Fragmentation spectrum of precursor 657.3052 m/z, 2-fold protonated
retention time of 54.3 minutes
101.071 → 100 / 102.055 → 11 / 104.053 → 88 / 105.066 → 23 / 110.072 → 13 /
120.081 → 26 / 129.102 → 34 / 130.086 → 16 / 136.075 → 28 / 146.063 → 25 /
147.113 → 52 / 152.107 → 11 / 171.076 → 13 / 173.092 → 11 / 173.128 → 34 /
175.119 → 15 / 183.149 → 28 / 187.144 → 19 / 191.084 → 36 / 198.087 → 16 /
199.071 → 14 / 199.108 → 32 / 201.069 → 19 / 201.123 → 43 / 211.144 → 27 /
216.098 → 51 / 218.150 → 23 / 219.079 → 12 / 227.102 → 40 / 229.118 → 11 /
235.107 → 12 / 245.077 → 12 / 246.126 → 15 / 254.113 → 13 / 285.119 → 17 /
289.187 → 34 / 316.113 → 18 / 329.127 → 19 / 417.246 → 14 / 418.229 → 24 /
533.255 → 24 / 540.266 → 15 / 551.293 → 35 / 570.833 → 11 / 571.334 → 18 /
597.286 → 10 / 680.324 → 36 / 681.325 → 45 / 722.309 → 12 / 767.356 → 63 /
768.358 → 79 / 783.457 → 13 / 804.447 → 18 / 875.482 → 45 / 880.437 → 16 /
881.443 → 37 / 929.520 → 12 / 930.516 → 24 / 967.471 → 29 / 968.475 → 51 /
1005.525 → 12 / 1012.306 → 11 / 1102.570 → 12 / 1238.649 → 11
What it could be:
  MSQSLSFDEAAK - 0.99
Chemical formula: C55H88N14O21S
Bond coverage: 10 of 11
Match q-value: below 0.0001
Neutral mass: 1312.596 Da
Peak labels:
ion	m/z
imm(Q)	101.071
imm(E)	102.055
imm(M)	104.053
imm(F)	120.081
y1-H2O	129.102
y1-NH3	130.086
y1	147.113
a2	191.084
b2-H2O	201.069
y2-NH3	201.123
y2	218.150
b2	219.079
y3	289.187
internal-DEA	316.113
b3-H2O	329.127
y4	418.229
y5	533.255
y6	680.324
y7	767.356
y8	880.437
y9	967.471

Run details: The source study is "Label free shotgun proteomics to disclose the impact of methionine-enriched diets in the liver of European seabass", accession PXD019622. Sample origin: Dicentrarchus labrax. Sample details: material: liver; time: 85 days of feeding. The peptides result from digestion with trypsin. Which instrument? Q Exactive.